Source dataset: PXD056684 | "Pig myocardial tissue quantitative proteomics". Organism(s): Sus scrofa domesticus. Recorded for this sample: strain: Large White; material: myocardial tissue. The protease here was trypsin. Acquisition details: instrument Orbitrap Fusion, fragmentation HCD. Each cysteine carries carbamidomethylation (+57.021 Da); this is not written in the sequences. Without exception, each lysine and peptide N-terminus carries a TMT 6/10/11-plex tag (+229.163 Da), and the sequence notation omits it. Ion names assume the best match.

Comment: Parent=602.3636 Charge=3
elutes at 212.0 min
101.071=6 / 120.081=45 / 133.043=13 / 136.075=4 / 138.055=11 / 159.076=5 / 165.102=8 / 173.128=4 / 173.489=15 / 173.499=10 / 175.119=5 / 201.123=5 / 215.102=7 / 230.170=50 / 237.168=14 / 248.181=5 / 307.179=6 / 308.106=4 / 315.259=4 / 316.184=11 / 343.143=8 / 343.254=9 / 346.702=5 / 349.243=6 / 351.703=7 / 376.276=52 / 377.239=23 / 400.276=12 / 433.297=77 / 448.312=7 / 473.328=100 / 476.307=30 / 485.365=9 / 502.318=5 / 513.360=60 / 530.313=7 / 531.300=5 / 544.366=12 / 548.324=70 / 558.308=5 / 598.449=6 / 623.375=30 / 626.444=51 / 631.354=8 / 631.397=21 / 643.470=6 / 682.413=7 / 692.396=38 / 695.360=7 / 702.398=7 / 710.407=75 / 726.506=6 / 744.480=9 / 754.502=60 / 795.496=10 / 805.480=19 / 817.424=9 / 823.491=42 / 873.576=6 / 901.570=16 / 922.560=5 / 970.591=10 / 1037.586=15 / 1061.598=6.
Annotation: 101.071 -> imm(Q); 120.081 -> imm(F); 133.043 -> imm(C(cam)); 230.170 -> whole tag; 237.168 -> y2^2; 315.259 -> a1; 343.254 -> b1; 376.276 -> y1; 400.276 -> b2; 473.328 -> y2; 485.365 -> a3; 513.360 -> b3; 544.366 -> y3; 598.449 -> a4; 626.444 -> b4; 631.397 -> y4; 726.506 -> a5; 744.480 -> y5; 754.502 -> b5; 873.576 -> a6; 901.570 -> b6; 1061.598 -> b7
Assignment: IGLIQFCLSAPK (prob. 99%)
Chemical formula: C78[13C]8H143N17[15N]2O20S
Intensity explained: 47%
Bonds covered: 11 of 11
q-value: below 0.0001
Protein: T-complex protein 1 subunit delta (CCT4, A0A8D0KG77)
Location: 246-257
Species: Sus scrofa
Observed mass: 1804.069 Da